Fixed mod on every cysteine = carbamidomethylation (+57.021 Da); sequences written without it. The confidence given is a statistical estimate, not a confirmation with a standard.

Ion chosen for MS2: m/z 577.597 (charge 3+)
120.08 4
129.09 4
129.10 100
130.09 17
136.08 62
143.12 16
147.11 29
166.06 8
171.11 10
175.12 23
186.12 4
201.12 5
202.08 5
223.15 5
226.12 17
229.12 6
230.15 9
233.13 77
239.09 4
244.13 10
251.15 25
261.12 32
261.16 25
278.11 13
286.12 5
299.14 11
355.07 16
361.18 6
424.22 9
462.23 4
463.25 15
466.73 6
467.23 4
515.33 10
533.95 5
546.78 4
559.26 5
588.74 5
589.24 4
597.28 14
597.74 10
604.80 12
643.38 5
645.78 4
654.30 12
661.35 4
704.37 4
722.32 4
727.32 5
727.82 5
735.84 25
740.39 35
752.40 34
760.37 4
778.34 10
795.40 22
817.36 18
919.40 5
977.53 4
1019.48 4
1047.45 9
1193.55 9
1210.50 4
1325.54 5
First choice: PYYNSSSHGNSLYNK
Confidence: 99%
Chemical formula: C76H107N21O26
Explained intensity: 59%
Backbone bonds with an ion: 11 of 14
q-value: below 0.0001
Order taken from the database: G9-S11
Annotation:
120.08 4 unknown
129.09 4 unknown
129.10 100 y1-H2O
130.09 17 y1-NH3
136.08 62 Y immonium
143.12 16 unknown
147.11 29 y1
166.06 8 unknown
171.11 10 unknown
175.12 23 unknown
186.12 4 unknown
201.12 5 SL internal
202.08 5 NS internal
223.15 5 unknown
226.12 17 unknown
229.12 6 unknown
230.15 9 unknown
233.13 77 a2
239.09 4 unknown
244.13 10 y2-NH3
251.15 25 unknown
261.12 32 b2
261.16 25 y2
278.11 13 YN internal
286.12 5 unknown
299.14 11 unknown
355.07 16 unknown
361.18 6 y6-NH3^2
424.22 9 y3
462.23 4 unknown
463.25 15 unknown
466.73 6 y8^2
467.23 4 unknown
515.33 10 unknown
533.95 5 unknown
546.78 4 unknown
559.26 5 unknown
588.74 5 b11-H2O^2
589.24 4 b11-NH3^2
597.28 14 y11^2
597.74 10 b11^2
604.80 12 unknown
643.38 5 unknown
645.78 4 unknown
654.30 12 y12^2
661.35 4 unknown
704.37 4 unknown
722.32 4 unknown
727.32 5 unknown
727.82 5 unknown
735.84 25 y13^2
740.39 35 unknown
752.40 34 unknown
760.37 4 unknown
778.34 10 unknown
795.40 22 y7
817.36 18 y14^2
919.40 5 unknown
977.53 4 unknown
1019.48 4 y9
1047.45 9 unknown
1193.55 9 y11
1210.50 4 unknown
1325.54 5 unknown

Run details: This sample is of Nasonia vitripennis origin. Cleavage enzyme: trypsin. The spectra were recorded on Q Exactive HF.